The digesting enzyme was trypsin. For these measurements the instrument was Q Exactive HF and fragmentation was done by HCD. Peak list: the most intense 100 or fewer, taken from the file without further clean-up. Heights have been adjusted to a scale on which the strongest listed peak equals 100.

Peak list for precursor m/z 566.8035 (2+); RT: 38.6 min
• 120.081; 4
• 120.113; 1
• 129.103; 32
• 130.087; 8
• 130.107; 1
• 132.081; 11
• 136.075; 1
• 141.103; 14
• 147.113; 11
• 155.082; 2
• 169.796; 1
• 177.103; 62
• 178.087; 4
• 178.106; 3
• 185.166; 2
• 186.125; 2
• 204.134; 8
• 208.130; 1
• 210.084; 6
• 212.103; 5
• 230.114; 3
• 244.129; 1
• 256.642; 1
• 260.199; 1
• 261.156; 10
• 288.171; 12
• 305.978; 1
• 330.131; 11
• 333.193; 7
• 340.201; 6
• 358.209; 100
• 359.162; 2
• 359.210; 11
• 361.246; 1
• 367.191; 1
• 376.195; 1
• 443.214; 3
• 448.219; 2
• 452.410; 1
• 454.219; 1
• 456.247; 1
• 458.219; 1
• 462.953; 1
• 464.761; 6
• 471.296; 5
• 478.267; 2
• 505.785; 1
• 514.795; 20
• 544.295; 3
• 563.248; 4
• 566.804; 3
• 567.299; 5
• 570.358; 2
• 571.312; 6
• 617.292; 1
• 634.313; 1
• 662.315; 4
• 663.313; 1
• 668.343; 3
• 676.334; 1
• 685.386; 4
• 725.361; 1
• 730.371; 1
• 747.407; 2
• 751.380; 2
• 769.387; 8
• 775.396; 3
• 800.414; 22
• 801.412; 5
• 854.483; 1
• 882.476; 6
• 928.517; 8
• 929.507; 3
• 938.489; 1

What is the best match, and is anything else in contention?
{"(cam)-FKDDVIPGGK": "85%", "anything else": "15%"}

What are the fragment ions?
147.113,y1
204.134,y2
261.156,y3
358.209,y4
471.296,y5
570.358,y6
685.386,y7
800.414,y8
928.517,y9
464.761,y9 2+
333.193,b2
448.219,b3
563.248,b4
662.315,b5
775.396,b6
129.103,y1-H2O
130.087,y1-NH3
186.125,y2-H2O
244.129,y3-NH3
340.201,y4-H2O
456.247,y9-NH3 2+
177.103,a1
747.407,a6
566.804,prec 2+
155.082,internal PG
212.103,internal PGG
330.131,internal DDV
443.214,internal DDVI
120.081,imm(F)
130.107,y1-H2O M+1
178.106,a1 M+1
359.210,y4 M+1
663.313,b5 M+1
801.412,y8 M+1

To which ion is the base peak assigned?
m/z 358.209 is assigned as y4, that is, the last 4 residues (PGGK), charge 1+.

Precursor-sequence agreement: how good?
By calculation the m/z is 566.8035, which means an error of 0.0 ppm.

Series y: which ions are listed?
y1, y2, y3, y4, y5, y6, y7, y8 and y9.

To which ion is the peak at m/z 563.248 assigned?
What appears at m/z 563.248 is b4, namely the first 4 residues (FKDD), charge 1+.